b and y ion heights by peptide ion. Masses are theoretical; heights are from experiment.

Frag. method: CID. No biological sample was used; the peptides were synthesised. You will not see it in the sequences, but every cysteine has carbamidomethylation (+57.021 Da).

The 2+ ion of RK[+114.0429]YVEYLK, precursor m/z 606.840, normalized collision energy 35
    1066.57:100 b7
    790.42:84 b5
    953.48:61 b6
    423.26:41 y3
    477.25:21 b6++
    260.20:17 y2
    661.38:14 b4
    407.72:12 y6++
    552.30:12 y4
    533.79:11 b7++
    562.31:10 b3
    399.25:4 b2
    528.79:4 y7++
    1056.57:4 y7
    395.71:3 b5++
    814.43:3 y6
    331.19:2 b4++
    651.37:2 y5
    326.19:1 y5++

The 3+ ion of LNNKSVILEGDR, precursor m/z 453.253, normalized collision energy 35
    476.21:100 y4
    347.17:96 y3
    506.30:77 b9++
    441.77:73 b8++
    589.29:69 y5
    385.23:61 b7++
    295.15:49 y5++
    351.69:33 y6++
    769.46:33 b7
    656.37:30 b6
    444.74:20 y8++
    328.69:14 b6++
    622.83:11 y11++
    565.81:10 y10++
    702.38:10 y6
    228.13:5 b2
    175.12:4 y1
    290.15:4 y2
    557.30:4 b5
    342.18:3 b3
    470.27:3 b4
    592.32:3 b11++
    882.54:3 b8
    238.61:2 y4++
    401.23:2 y7++
    508.79:2 y9++
    534.81:2 b10++

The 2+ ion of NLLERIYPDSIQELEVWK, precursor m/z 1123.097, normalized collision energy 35
    1114.59:100 b9
    902.51:79 b7
    1913.00:44 b16
    1343.68:40 y11
    1131.60:30 y9
    1813.93:27 b15
    1314.71:24 b11
    1571.81:20 b13
    888.47:17 y14++
    786.41:16 b13++
    1684.89:16 b14
    739.45:15 b6
    1442.76:14 b12
    907.47:12 b15++
    626.36:11 b5
    1506.75:11 y12
    674.39:10 y5
    1050.04:10 b17++
    561.30:9 y4
    931.49:8 y7
    333.19:7 y2
    432.26:7 y3
    1201.62:7 b10
    803.43:6 y6
    957.00:5 b16++
    1009.53:5 y16++
    842.95:4 b14++
    999.56:4 b8
    1044.57:4 y8
    1619.83:4 y13
    952.99:3 y15++
    1066.08:3 y17++
    1246.63:3 y10
    657.86:2 b11++
    721.89:2 b12++
    1775.93:2 y14
    601.31:1 b10++
    1904.98:1 y15

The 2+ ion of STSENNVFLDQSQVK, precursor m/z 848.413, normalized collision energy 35
    964.51:100 y8
    704.36:35 y6
    817.44:29 y7
    732.32:19 b7
    1063.58:15 y9
    461.27:11 y4
    589.33:11 y5
    754.37:10 y13++
    992.47:8 b9
    1107.50:7 b10
    1177.62:7 y10
    1235.55:7 b11
    1291.66:6 y11
    1549.71:6 b14
    879.38:5 b8
    519.20:3 b5
    633.25:3 b6
    804.90:3 y14++
    1450.64:3 b13
    374.24:2 y3
    646.34:2 y11++
    710.86:2 y12++
    1322.59:2 b12

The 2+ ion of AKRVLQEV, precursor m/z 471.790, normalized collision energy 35
    413.25:100 b7++
    696.45:62 b6
    568.39:34 b5
    455.31:17 b4
    743.44:16 y6
    348.73:14 b6++
    356.24:13 b3
    375.19:10 y3
    247.13:8 y2
    825.49:8 b7
    436.27:6 y7++
    372.22:4 y6++
    200.14:2 b2
    284.70:2 b5++
    587.34:2 y5
    488.27:1 y4